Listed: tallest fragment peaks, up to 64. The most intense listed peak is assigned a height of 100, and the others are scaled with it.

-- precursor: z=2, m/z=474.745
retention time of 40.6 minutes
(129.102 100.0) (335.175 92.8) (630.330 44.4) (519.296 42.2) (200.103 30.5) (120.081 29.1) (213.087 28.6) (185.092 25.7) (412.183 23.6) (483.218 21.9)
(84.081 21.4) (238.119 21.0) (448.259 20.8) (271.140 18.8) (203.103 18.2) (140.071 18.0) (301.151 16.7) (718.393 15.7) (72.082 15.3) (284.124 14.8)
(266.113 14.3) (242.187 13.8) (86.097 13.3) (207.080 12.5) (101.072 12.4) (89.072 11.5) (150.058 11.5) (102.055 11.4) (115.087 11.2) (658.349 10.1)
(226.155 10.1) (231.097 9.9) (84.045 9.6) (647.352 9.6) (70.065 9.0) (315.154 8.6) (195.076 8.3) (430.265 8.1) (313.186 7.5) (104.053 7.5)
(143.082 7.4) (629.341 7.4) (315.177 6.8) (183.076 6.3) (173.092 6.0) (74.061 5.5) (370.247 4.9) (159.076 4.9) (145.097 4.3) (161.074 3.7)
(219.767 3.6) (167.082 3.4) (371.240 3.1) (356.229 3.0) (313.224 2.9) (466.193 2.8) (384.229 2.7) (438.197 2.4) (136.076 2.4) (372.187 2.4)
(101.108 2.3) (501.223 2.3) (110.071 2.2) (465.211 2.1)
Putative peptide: ETAQAIKGM
Confidence: 99%
Modified residues: none | Molecular formula: C39H69N11O14S | Explained intensity: 60% | Bond coverage: 7 of 8 | Protein: Large ribosomal subunit protein uL22 (RPL17, P18621) | Position in protein: 31-39 | Taxon: Homo sapiens
Ion assignments:
(129.102 100.0)[?] (335.175 92.8)[y3] (630.330 44.4)[y6-NH3] (519.296 42.2)[y5] (200.103 30.5)[AQ internal] (120.081 29.1)[?] (213.087 28.6)[b2-H2O] (185.092 25.7)[?] (412.183 23.6)[b4-H2O] (483.218 21.9)[b5-H2O]
(84.081 21.4)[imm. K-NH3] (238.119 21.0)[?] (448.259 20.8)[y4] (271.140 18.8)[AQA internal] (203.103 18.2)[a2] (140.071 18.0)[?] (301.151 16.7)[TAQ internal] (718.393 15.7)[y7] (72.082 15.3)[?] (284.124 14.8)[b3-H2O]
(266.113 14.3)[?] (242.187 13.8)[IK internal] (86.097 13.3)[imm. L/I] (207.080 12.5)[y2] (101.072 12.4)[imm. Q] (89.072 11.5)[?] (150.058 11.5)[y1] (102.055 11.4)[a1] (115.087 11.2)[?] (658.349 10.1)[?]
(226.155 10.1)[?] (231.097 9.9)[b2] (84.045 9.6)[imm. E-H2O] (647.352 9.6)[y6] (70.065 9.0)[?] (315.154 8.6)[?] (195.076 8.3)[?] (430.265 8.1)[?] (313.186 7.5)[QAI internal] (104.053 7.5)[imm. M]
(143.082 7.4)[?] (629.341 7.4)[?] (315.177 6.8)[?] (183.076 6.3)[?] (173.092 6.0)[TA internal] (74.061 5.5)[imm. T] (370.247 4.9)[AIKG internal] (159.076 4.9)[?] (145.097 4.3)[TA-CO internal] (161.074 3.7)[?]
(219.767 3.6)[?] (167.082 3.4)[?] (371.240 3.1)[?] (356.229 3.0)[?] (313.224 2.9)[AIK internal] (466.193 2.8)[?] (384.229 2.7)[?] (438.197 2.4)[?] (136.076 2.4)[?] (372.187 2.4)[TAQA internal]
(101.108 2.3)[imm. K] (501.223 2.3)[?] (110.071 2.2)[?] (465.211 2.1)[?]

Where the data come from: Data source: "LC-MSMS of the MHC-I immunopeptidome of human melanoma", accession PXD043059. The sample was obtained from Homo sapiens. Experimental condition: extract: MHC class I immunoprecipitated peptides. The peptides were measured without protease digestion. Instrument used: orbitrap.